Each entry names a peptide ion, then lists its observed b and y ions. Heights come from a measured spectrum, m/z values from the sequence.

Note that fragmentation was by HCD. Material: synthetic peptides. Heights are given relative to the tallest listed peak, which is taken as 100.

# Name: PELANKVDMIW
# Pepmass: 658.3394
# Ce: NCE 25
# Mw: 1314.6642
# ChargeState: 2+
  205.097	100 y1
  227.103	84 b2
  318.181	37 y2
  340.187	31 b3
  411.224	14 b4
  434.232	13 b8^2
  499.752	37 b9^2
  525.267	14 b5
  556.294	54 b10^2
  653.362	13 b6
  752.430	14 b7
  867.457	23 b8
  905.455	16 y7
  976.492	21 y8
  998.498	91 b9
  1089.576	38 y9
  1111.582	88 b10
  1218.619	11 y10
//

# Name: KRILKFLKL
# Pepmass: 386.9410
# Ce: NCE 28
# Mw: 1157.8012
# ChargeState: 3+
  132.102	75 y1
  199.647	3 b3^2
  260.197	54 y2
  260.678	10 y4^2
  285.203	7 b2
  320.237	23 b5^2
  324.726	3 y5^2
  373.281	17 y3
  381.268	100 y6^2
  393.771	21 b6^2
  398.287	6 b3
  450.313	30 b7^2
  511.371	38 b4
  514.361	35 b8^2
  515.860	9 y8^2
  520.349	33 y4
  639.466	26 b5
  648.444	12 y5
  786.535	14 b6
  899.619	28 b7
//

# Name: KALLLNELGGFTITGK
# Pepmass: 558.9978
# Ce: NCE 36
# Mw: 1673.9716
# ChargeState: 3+
  147.113	7 y1
  200.139	2 b2
  204.134	17 y2
  305.182	58 y3
  313.223	12 b3
  327.221	1 b6^2
  333.695	2 y6^2
  391.742	5 b7^2
  418.266	20 y4
  426.307	41 b4
  519.314	29 y5
  539.392	31 b5
  653.434	22 b6
  666.382	9 y6
  723.404	18 y7
  780.425	100 y8
  782.477	61 b7
  893.509	12 y9
  895.561	3 b8
  952.583	1 b9
  1009.604	2 b10
  1022.552	2 y10
//

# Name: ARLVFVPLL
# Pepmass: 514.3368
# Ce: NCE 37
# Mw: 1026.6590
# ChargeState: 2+
  132.102	8 y1
  228.146	2 b2
  245.186	8 y2
  294.187	1 b5^2
  341.230	1 b3
  342.239	15 y3
  343.721	1 b6^2
  392.247	1 b7^2
  440.298	8 b4
  441.307	2 y4
  587.366	57 b5
  588.376	14 y5
  686.435	100 b6
  687.444	32 y6
  783.488	2 b7
  896.572	7 b8
//

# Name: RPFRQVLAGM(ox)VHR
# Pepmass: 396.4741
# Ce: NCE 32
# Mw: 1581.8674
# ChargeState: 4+
  156.593	8 y2^2
  175.119	57 y1
  201.118	3 b3^2
  206.127	7 y3^2
  254.161	5 b2
  279.169	8 b4^2
  312.178	62 y2
  343.198	20 b5^2
  392.732	35 b6^2
  401.230	4 b3
  411.246	32 y3
  449.275	22 b7^2
  484.793	17 b8^2
  513.304	100 b9^2
  557.331	3 b4
  558.282	3 y4
  586.821	6 b10^2
  686.340	7 y6
//